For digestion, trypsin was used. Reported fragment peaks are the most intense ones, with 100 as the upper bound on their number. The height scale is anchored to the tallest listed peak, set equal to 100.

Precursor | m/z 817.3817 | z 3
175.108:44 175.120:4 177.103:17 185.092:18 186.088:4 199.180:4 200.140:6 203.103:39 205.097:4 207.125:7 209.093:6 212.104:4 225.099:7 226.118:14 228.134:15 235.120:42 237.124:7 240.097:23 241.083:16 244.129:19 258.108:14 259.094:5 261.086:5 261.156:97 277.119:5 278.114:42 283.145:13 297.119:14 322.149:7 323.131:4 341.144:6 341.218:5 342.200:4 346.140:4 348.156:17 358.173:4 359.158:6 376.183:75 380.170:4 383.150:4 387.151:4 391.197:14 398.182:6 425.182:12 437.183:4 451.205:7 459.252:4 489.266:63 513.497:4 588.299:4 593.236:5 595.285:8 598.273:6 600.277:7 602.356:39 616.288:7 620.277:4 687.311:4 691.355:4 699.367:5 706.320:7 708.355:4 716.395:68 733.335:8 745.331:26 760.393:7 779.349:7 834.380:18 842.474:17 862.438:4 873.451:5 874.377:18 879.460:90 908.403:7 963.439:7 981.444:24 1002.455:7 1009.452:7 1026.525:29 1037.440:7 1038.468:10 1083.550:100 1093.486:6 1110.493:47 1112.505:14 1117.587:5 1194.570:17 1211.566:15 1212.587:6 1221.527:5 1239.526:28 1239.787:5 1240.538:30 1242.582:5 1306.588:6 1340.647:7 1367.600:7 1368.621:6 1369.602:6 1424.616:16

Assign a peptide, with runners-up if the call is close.
TTYPHSFFEEQGFYNLLDNK
Estimated confidence: confident, 99%
Other contenders: none found

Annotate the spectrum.
  1083.550 y9
  261.156 y2
  879.460 y7
  376.183 y3
  716.395 y6
  489.266 y4
  1110.493 b9
  175.108 a2
  235.120 int(PH)
  278.114 int(YN)
  602.356 y5
  203.103 b2
  1240.538 b10 iso1
  1026.525 y8
  1239.526 b10
  745.331 int(PHSFFE)
  981.444 b8
  240.097 int(EQ-H2O)
  244.129 y2-NH3
  185.092 b2-H2O
  834.380 b7
  348.156 b3-H2O
  1194.570 y10-NH3
  177.103 int(GF-CO)
  1424.616 b12
  241.083 int(EE-H2O)
  228.134 int(NL)
  258.108 int(EQ)
  391.197 int(YNL)
  425.182 int(FYN)
  1367.600 b11
  616.288 int(PHSFF)
  963.439 b8-H2O
  207.125 int(PH-CO)
  225.099 int(HS)
  322.149 int(PHS)
  1340.647 y11
  600.277 b5
  398.182 int(YPH)
  1369.602 b11 iso2
  1368.621 b11 iso1
  200.140 int(NL-CO)
  359.158 y3-NH3
  1221.527 b10-H2O
  277.119 int(FE)
  699.367 y6-NH3
  259.094 int(EE)
  341.218 int(NLL)
  358.173 y3-H2O
  687.311 b6
  186.088 int(QG)
  205.097 int(GF)
  620.277 b10^2+
  387.151 int(EEQ)
  862.438 y7-NH3
  342.200 int(LLD)

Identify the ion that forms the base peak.
The peak at m/z 1083.550 is y9: the last 9 residues (GFYNLLDNK), charge 1+.

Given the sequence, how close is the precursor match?
+0.3 ppm, based on a calculated m/z of 817.3815.